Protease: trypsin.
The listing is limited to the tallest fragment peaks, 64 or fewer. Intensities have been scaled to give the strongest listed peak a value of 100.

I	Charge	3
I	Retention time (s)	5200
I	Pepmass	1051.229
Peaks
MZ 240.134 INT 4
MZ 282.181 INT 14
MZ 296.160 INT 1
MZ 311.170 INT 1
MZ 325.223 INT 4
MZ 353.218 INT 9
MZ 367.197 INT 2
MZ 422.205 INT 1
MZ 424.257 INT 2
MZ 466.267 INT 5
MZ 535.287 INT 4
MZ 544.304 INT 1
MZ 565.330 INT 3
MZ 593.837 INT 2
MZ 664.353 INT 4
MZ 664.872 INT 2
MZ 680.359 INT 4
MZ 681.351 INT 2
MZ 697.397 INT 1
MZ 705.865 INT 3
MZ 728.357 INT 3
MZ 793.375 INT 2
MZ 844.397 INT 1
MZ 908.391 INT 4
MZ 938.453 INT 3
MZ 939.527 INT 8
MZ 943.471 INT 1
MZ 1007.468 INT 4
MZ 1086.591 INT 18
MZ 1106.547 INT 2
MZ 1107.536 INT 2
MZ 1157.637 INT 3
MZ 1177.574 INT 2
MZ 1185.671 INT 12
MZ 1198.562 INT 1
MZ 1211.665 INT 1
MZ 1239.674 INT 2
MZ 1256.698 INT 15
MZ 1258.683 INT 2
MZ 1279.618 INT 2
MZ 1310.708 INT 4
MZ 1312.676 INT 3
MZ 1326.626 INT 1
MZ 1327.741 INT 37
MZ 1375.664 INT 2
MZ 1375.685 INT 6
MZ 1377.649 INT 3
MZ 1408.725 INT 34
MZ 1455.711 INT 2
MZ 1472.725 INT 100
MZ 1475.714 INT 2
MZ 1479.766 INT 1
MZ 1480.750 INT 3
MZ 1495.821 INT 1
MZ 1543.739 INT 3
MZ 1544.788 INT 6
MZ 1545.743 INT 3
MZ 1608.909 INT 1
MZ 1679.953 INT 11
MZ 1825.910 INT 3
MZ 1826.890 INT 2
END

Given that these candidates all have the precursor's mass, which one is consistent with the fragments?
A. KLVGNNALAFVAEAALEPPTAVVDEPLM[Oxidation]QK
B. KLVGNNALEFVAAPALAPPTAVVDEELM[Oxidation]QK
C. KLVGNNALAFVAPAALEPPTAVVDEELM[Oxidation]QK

KLVGNNALEFVAAPALAPPTAVVDEELM[Oxidation]QK, candidate B.

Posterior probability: 0.99
Identified fragments:
* 422.205 = y3
* 535.287 = y4
* 793.375 = y6
* 908.391 = y7
* 1007.468 = y8
* 1106.547 = y9
* 1177.574 = y10
* 1375.685 = y12
* 1472.725 = y13
* 697.397 = b7
* 939.527 = b9
* 1086.591 = b10
* 1185.671 = b11
* 1256.698 = b12
* 1327.741 = b13
* 1495.821 = b15
* 1608.909 = b16
* 1679.953 = b17
* 844.397 = y7-CH4SO
* 943.471 = y8-CH4SO
* 1408.725 = y13-CH4SO
* 1455.711 = y13-NH3
* 728.357 = y13-NH3(2+)
* 1479.766 = y14-CH4SO
* 1239.674 = b12-NH3
* 1310.708 = b13-NH3
* 240.134 = internal-AAP
* 282.181 = internal-PAL
* 296.160 = internal-PPT
* 311.170 = internal-AAPA
* 353.218 = internal-APAL
* 367.197 = internal-APPT
* 466.267 = internal-PPTAV
* 565.330 = internal-PPTAVV